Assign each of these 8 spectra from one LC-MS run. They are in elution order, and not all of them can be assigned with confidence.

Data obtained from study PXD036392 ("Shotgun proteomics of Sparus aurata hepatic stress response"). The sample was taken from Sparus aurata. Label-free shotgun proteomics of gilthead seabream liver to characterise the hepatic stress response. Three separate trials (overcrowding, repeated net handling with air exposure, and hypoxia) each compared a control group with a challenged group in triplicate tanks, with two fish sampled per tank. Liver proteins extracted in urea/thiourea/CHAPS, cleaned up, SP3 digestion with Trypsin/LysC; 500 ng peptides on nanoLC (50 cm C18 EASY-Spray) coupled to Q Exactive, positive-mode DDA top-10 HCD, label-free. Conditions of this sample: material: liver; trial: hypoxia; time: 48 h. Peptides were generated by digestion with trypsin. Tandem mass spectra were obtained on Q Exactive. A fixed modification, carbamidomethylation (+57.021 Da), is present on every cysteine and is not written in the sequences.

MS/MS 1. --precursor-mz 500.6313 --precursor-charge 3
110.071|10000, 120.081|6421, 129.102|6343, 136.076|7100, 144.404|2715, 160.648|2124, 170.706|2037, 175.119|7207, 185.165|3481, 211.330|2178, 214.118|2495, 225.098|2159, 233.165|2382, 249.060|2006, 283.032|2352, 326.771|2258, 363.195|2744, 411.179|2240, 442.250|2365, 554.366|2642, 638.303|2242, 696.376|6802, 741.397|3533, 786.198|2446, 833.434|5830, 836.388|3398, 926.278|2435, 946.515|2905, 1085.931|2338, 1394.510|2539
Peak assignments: H immonium at 110.071, y1 at 175.119, internal-GGV at 214.118, b6 at 554.366, y6 at 696.376, y7 at 833.434, y8 at 946.515
Sequences that fit:
1. KGGVVLIHGEVVHR [0.90]
Cleavages seen: 4 of 13
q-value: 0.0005
Protein's organism: Sparus aurata
Observed mass: 1498.872 Da

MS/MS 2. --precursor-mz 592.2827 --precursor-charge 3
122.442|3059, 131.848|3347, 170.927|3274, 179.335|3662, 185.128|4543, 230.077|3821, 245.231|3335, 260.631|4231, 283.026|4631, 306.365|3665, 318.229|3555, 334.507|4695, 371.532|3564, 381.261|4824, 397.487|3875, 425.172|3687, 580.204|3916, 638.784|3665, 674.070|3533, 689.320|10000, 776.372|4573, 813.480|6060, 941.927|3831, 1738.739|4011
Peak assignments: b2 at 230.077, y6 at 689.320
Sequences that fit:
1. DNFTQIPNGVNGVEDR [0.60]
2. none of these [0.40]
Observed mass: 1773.826 Da

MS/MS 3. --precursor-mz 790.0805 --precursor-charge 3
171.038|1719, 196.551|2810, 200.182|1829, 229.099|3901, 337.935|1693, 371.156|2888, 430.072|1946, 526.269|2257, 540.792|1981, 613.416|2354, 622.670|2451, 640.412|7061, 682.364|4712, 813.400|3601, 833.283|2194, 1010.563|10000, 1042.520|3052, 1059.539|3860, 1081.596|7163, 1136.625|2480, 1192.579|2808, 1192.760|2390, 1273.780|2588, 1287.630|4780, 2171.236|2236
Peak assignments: internal-PM at 229.099, internal-PSAD at 371.156, y4 at 526.269, b6 at 640.412, y6 at 682.364, y7 at 813.400, b10 at 1010.563, y9-NH3 at 1042.520, y9 at 1059.539, b11 at 1081.596, y11 at 1287.630
Sequences that fit:
1. RVIISAPSADAPMFVMGVNHQK [0.90]
Cleavages seen: 7 of 21
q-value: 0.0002
Protein's organism: Sparus aurata
Observed mass: 2367.220 Da

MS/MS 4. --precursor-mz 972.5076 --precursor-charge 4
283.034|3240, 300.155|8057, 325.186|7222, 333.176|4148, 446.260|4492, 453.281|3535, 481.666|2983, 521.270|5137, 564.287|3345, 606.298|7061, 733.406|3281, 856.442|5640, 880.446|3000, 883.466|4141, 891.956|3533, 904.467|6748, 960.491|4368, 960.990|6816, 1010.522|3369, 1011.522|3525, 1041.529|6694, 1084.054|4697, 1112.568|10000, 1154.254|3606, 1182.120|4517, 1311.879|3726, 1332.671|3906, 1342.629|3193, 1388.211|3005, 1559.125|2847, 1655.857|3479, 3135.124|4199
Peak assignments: b3 at 300.155, internal-PNL at 325.186, y3 at 333.176, y4 at 446.260, internal-IKPN at 453.281, y10++ at 521.270, y7 at 733.406, y17++ at 856.442, b8 at 883.466, y18++ at 891.956, y9 at 904.467, y19++ at 960.491, y19++ M+1 at 960.990, b9 at 1011.522, y10 at 1041.529, b10 at 1112.568, b26++ at 1388.211
Sequences that fit:
1. DAIKPNLMQTLEGNPVFVHAGPFANIAHGNSSILADK [0.90]
Cleavages seen: 13 of 36
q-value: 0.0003
Protein's organism: Sparus aurata
Observed mass: 3886.001 Da

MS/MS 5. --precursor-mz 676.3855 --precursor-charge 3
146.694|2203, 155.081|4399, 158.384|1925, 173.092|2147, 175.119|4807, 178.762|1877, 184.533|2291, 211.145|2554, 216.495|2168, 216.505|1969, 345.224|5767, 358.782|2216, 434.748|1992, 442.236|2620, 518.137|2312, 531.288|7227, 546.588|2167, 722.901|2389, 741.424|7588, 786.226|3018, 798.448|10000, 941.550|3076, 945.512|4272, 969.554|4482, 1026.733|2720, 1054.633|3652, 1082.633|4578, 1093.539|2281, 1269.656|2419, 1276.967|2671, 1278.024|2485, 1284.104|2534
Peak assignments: internal-GP at 155.081, a2 at 173.092, y1 at 175.119, internal-PI at 211.145, y3 at 345.224, y4-H2O at 442.236, y5 at 531.288, y7 at 741.424, y8 at 798.448, a9 at 941.550, y9 at 945.512, b9 at 969.554, a10 at 1054.633, b10 at 1082.633
Sequences that fit:
1. EAGFLRPVVIFGPIADVAR [0.90]
Cleavages seen: 7 of 18
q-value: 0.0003
Protein's organism: Sparus aurata
Observed mass: 2026.135 Da

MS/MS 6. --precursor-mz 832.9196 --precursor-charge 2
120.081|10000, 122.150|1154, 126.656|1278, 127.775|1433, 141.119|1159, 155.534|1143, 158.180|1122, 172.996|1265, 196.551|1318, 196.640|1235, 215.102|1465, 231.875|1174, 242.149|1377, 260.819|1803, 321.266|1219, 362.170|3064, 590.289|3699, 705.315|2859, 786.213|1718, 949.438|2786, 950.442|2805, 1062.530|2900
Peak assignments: F immonium at 120.081, b2 at 215.102, internal-LQ at 242.149, b3 at 362.170, y5 at 590.289, y6 at 705.315, y8 at 949.438, y8 M+1 at 950.442, y9 at 1062.530
Sequences that fit:
1. VDFLQLMIDSQNNK [0.90]
Cleavages seen: 6 of 13
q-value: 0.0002
Protein's organism: Sparus aurata
Observed mass: 1663.825 Da

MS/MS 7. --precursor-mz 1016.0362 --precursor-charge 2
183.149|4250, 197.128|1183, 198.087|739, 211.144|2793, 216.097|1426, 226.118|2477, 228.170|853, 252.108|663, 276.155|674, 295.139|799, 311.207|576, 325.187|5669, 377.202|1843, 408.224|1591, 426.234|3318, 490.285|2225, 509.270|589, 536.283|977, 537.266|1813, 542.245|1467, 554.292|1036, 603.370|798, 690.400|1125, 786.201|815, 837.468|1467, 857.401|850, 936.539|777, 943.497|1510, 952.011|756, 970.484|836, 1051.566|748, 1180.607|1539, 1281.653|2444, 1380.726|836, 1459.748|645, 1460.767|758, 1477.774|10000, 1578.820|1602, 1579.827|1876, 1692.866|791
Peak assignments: internal-PL-CO at 183.149, internal-PV at 197.128, internal-NT-H2O at 198.087, internal-PL at 211.144, internal-NT at 216.097, b3 at 226.118, y2 at 276.155, internal-PLN at 325.187, y3 at 377.202, internal-PLNT at 426.234, y4 at 490.285, b6-H2O at 536.283, b6-NH3 at 537.266, internal-PVTED at 542.245, b6 at 554.292, y5 at 603.370, y6 at 690.400, y7 at 837.468, y8 at 936.539, y17-NH3++ at 943.497, y17++ at 952.011, y9 at 1051.566, y10 at 1180.607, y11 at 1281.653, y12 at 1380.726, y13 at 1477.774, y14 at 1578.820, y14 M+1 at 1579.827, y15 at 1692.866
Sequences that fit:
1. GAPLNTPVTEDVFSILTEK [0.99]
Cleavages seen: 16 of 18
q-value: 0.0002
Protein's organism: Sparus aurata
Observed mass: 2030.058 Da

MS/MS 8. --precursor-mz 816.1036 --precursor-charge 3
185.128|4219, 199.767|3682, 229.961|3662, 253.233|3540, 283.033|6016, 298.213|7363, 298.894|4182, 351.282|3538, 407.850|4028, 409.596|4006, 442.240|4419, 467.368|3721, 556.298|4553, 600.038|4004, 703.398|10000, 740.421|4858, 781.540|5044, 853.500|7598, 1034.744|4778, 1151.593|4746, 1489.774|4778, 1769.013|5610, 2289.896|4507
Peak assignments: b2 at 185.128, b3 at 298.213, y7 at 703.398, b7 at 740.421, b8 at 853.500, y11 at 1151.593
Sequences that fit:
1. IAIIVDDIIDDVDSFVAAAETLK [0.90]
Cleavages seen: 6 of 22
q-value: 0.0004
Protein's organism: Sparus aurata
Observed mass: 2445.289 Da